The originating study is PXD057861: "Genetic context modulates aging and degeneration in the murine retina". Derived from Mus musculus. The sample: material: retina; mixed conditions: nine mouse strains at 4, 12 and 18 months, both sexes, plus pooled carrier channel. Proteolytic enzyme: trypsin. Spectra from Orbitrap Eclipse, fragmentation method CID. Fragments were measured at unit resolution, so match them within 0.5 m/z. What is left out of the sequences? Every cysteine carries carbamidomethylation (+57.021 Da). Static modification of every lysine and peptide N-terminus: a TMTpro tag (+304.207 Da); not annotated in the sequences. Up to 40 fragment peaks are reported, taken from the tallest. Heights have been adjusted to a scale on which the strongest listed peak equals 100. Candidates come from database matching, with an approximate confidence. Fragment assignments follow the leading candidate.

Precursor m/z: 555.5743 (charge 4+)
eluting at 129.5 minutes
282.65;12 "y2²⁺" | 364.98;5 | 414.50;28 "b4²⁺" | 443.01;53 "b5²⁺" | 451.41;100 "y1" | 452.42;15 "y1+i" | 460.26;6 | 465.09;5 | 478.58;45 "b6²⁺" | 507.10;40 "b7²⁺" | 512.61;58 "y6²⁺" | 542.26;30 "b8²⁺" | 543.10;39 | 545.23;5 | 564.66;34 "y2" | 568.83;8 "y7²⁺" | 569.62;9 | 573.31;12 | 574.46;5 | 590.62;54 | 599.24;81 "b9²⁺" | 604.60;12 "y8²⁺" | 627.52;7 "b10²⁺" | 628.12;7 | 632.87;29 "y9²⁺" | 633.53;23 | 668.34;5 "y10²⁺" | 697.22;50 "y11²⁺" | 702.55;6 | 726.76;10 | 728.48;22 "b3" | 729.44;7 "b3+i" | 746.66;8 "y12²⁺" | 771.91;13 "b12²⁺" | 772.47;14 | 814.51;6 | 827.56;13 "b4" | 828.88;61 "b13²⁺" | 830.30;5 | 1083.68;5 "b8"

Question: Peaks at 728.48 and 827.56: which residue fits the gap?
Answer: Taking the difference yields 99.08, in agreement with valine (V), residue mass 99.07.

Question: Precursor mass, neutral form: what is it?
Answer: 2218.268 Da, the result of (m/z minus 1.00728) times 4.

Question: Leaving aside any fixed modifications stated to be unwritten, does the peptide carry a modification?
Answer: Negative.

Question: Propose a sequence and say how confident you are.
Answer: {"YFLVGAGAIGCELLK": 0.99}

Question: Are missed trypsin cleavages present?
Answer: No, none.

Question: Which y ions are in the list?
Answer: y1, y2, y6, y7, y8, y9, y10, y11 and y12.

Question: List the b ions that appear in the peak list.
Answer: b3, b4, b5, b6, b7, b8, b9, b10, b12 and b13.

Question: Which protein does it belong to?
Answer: Ubiquitin-like modifier-activating enzyme 1 Y (Uba1y, P31254), residues 470 to 484; the same sequence is also encoded elsewhere (other genes: 1).